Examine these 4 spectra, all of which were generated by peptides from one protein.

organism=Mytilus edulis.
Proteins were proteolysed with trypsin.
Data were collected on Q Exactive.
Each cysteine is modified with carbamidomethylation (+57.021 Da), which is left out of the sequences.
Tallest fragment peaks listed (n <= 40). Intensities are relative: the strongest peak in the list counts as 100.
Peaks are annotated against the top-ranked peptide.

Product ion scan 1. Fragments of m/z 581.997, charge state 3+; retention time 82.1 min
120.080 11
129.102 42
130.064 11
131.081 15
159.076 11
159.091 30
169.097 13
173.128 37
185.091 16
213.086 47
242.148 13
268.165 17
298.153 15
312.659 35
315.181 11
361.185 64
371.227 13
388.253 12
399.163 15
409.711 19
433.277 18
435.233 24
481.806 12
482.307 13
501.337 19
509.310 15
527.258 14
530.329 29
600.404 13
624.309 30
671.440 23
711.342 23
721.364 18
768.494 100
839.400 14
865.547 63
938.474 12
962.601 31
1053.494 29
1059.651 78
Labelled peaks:
m/z 388.25: y3+ +QLK
m/z 501.34: y4+ +I
m/z 600.40: y5+ +V
m/z 671.44: y6+ +A
m/z 768.49: y7+ +P
m/z 865.55: y8+ +P
m/z 433.28: y8++
m/z 962.60: y9+ +P
m/z 481.81: y9++
m/z 1059.65: y10+ +P
m/z 530.33: y10++
m/z 159.08: b2+ +AS
m/z 129.10: y1-H2O+
m/z 371.23: y3-NH3+
m/z 131.08: a2+
m/z 169.10: int PA
m/z 185.09: int SP
m/z 213.09: int PD
m/z 242.15: int IQ
m/z 268.17: int PAV
m/z 315.18: int WK
m/z 399.16: int PDW
m/z 527.26: int PDWK
m/z 624.31: int PDWKP
m/z 721.36: int PDWKPP
m/z 159.09: W immonium
m/z 482.31: y9++ isotope
Best candidate: ASPDWKPPPPAVIQLK
Estimated probability: 0.99

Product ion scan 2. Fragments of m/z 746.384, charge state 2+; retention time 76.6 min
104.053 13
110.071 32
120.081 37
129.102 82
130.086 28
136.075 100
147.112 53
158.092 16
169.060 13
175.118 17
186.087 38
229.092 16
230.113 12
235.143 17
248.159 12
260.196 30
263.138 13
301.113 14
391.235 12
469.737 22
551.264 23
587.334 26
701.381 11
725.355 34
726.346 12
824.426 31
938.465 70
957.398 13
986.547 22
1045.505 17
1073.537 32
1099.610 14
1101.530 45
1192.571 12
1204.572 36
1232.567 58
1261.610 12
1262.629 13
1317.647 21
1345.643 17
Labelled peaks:
m/z 147.11: y1+ +K
m/z 260.20: y2+ +I
m/z 391.24: y3+ +M
m/z 725.36: b7+
m/z 824.43: b8+ +V
m/z 938.47: b9+ +N
m/z 469.74: b9++
m/z 1101.53: b10+ +Y
m/z 551.26: b10++
m/z 1232.57: b11+ +M
m/z 1345.64: b12+ +I
m/z 129.10: y1-H2O+
m/z 130.09: y1-NH3+
m/z 1073.54: a10+
m/z 1204.57: a11+
m/z 104.05: M immonium
m/z 136.08: Y immonium
Best candidate: GPRDEGIVNYMIK
Estimated probability: 0.99
Apparently also in the isolation window: NADFTNENPLETK/2 at m/z 746.85, with b2+ 186.09, y2+ 248.16, b3+ 301.11, y5+ 587.33, y6+ 701.38, y9+ 1045.51

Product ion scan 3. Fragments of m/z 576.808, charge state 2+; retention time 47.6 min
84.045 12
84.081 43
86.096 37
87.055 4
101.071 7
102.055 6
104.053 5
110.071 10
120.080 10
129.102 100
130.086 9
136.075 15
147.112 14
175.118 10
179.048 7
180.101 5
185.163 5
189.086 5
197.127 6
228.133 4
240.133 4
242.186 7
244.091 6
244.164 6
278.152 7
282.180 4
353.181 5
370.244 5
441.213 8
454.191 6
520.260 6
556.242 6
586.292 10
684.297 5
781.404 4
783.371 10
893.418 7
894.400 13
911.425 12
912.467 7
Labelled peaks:
m/z 147.11: y1+ +K
m/z 278.15: y2+ +M
m/z 441.21: y3+ +Y
m/z 556.24: y4+ +D
m/z 684.30: y5+ +Q
m/z 783.37: y6+ +V
m/z 911.43: y7+ +Q
m/z 520.26: y8++ +K
m/z 242.19: b2+ +LK
m/z 370.24: b3+ +Q
m/z 129.10: y1-H2O+
m/z 130.09: y1-NH3+
m/z 893.42: y7-H2O+
m/z 894.40: y7-NH3+
m/z 84.05: Q-NH3 immonium
m/z 84.08: K-NH3 immonium
m/z 86.10: L/I immonium
m/z 101.07: Q immonium
m/z 104.05: M immonium
m/z 136.08: Y immonium
Best candidate: LKQVQDYMK
Estimated probability: 0.99

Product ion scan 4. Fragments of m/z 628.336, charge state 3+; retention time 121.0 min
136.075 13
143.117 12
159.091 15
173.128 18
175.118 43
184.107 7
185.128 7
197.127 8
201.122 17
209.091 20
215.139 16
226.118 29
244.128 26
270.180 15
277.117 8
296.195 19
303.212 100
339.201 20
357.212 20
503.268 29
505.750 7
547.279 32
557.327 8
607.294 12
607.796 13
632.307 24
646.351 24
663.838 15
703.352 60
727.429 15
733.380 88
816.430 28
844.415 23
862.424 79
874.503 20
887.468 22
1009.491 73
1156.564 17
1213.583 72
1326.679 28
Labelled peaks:
m/z 175.12: y1+ +R
m/z 303.21: y2+ +K
m/z 547.28: y4+ +ED
m/z 646.35: y5+ +V
m/z 733.38: y6+ +S
m/z 862.42: y7+ +E
m/z 1009.49: y8+ +F
m/z 1156.56: y9+ +F
m/z 1213.58: y10+ +G
m/z 607.29: y10++
m/z 1326.68: y11+ +I
m/z 663.84: y11++
m/z 244.13: b2+ +DK
m/z 357.21: b3+ +L
m/z 557.33: b5+ +TV
m/z 727.43: b7+ +IG
m/z 874.50: b8+ +F
m/z 844.42: y7-H2O+
m/z 226.12: b2-H2O+
m/z 339.20: b3-H2O+
m/z 173.13: int TV-CO
m/z 197.13: int LT-H2O
m/z 201.12: int TV
m/z 215.14: int LT
m/z 270.18: int VIG
m/z 277.12: int FE
m/z 607.80: y10++ isotope
Best candidate: DKLTVIGFFESVEDKR
Estimated probability: 0.99

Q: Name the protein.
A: Protein disulfide-isomerase (MEDL_18638, A0A8S3RB33).

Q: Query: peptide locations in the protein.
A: ASPDWKPPPPAVIQLK (144-159), GPRDEGIVNYMIK (244-256), LKQVQDYMK (268-276), DKLTVIGFFESVEDKR (278-293).

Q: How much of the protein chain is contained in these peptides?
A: covered=54; length=617 residues; coverage=9%